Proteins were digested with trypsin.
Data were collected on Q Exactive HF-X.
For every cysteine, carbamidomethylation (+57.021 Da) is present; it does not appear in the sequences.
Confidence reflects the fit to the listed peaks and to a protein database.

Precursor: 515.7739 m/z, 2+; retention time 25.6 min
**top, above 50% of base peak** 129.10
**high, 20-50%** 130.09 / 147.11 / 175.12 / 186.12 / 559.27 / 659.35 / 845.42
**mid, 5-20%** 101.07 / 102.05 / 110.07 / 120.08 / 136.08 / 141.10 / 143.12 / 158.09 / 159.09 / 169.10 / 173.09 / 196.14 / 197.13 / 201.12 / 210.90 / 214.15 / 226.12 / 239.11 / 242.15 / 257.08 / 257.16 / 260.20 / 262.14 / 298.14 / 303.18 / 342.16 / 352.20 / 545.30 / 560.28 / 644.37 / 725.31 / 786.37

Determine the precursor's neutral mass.
1029.533 Da, which is the difference m/z − 1.00728 multiplied by 2.

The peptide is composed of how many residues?
It has 8 residues.

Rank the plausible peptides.
GKWNLEQR
Estimated confidence: firm

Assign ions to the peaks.
845.42 (y6), 175.12 (y1), 659.35 (y5), 186.12 (b2), 303.18 (y2), 545.30 (y4), 102.05 (E immonium), 159.09 (W immonium), 169.10 (b2-NH3), 101.07 (Q immonium), 158.09 (y1-NH3)

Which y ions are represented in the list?
y1, y2, y4, y5 and y6.

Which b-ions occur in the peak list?
b2.

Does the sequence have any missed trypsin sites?
The peptide has 1, after K2.